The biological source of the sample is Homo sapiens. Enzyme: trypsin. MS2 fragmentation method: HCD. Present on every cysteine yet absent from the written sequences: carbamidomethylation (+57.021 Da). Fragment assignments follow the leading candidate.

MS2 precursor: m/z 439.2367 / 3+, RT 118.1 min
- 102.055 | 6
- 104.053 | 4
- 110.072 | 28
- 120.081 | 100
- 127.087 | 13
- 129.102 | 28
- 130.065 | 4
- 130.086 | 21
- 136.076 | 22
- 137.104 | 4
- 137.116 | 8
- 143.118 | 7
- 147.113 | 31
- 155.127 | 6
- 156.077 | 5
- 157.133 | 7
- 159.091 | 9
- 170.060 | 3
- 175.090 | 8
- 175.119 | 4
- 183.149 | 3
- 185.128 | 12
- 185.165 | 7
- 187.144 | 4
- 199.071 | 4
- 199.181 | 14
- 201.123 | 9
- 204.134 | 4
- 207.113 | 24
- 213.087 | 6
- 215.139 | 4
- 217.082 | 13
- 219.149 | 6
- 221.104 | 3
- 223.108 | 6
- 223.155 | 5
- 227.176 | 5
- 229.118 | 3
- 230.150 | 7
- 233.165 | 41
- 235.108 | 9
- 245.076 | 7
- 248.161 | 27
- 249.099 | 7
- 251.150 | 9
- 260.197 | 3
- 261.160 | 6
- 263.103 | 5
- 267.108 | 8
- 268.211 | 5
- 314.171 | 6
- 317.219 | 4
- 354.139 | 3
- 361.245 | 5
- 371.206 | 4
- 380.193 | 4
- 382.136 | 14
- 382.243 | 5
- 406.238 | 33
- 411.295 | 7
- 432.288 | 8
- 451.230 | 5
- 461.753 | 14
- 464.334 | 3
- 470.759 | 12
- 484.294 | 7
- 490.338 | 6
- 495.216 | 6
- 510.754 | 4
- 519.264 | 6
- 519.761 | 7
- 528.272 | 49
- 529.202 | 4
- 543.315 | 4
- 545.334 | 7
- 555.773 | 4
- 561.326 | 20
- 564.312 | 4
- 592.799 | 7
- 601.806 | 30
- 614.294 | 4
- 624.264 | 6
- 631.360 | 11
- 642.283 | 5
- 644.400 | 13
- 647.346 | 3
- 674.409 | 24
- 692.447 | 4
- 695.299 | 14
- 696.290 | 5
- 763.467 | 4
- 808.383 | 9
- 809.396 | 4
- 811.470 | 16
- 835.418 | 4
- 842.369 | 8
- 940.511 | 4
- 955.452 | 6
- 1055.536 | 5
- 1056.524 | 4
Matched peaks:
* 147.11 = y1+
* 248.16 = y2+
* 361.25 = y3+
* 561.33 = y5+
* 674.41 = y6+
* 811.47 = y7+
* 406.24 = y7++
* 940.51 = y8+
* 470.76 = y8++
* 1055.54 = y9+
* 528.27 = y9++
* 601.81 = y10++
* 261.16 = b2+
* 642.28 = b5+
* 955.45 = b8+
* 129.10 = y1-H2O+
* 130.09 = y1-NH3+
* 230.15 = y2-H2O+
* 543.32 = y5-H2O+
* 461.75 = y8-H2O++
* 519.26 = y9-H2O++
* 519.76 = y9-NH3++
* 592.80 = y10-H2O++
* 233.17 = a2+
* 614.29 = a5+
* 157.13 = int(AL-CO)
* 185.13 = int(AL)
* 187.14 = int(LT-CO)
* 215.14 = int(LT)
* 217.08 = int(N(deam)E-CO)
* 223.16 = int(HI-CO)
* 235.11 = int(FN(deam)-CO)
* 245.08 = int(N(deam)E)
* 249.10 = int(EH-H2O)
* 251.15 = int(HI)
* 263.10 = int(FN(deam))
* 267.11 = int(EH)
* 314.17 = int(IEA)
* 380.19 = int(EHI)
* 382.14 = int(N(deam)EH)
* 451.23 = int(HIEA)
* 495.22 = int(N(deam)EHI)
* 529.20 = int(FN(deam)EH)
* 102.06 = imm. E
* 110.07 = imm. H
* 120.08 = imm. F
Rank 1: LFN(deam)EHIEALTK, 99%
PTMs: deamidation on N3
Chemical formula: C60H94N14O19
Matched intensity: 65%
Bonds covered: 9 of 10
Precursor neutral mass: 1314.688 Da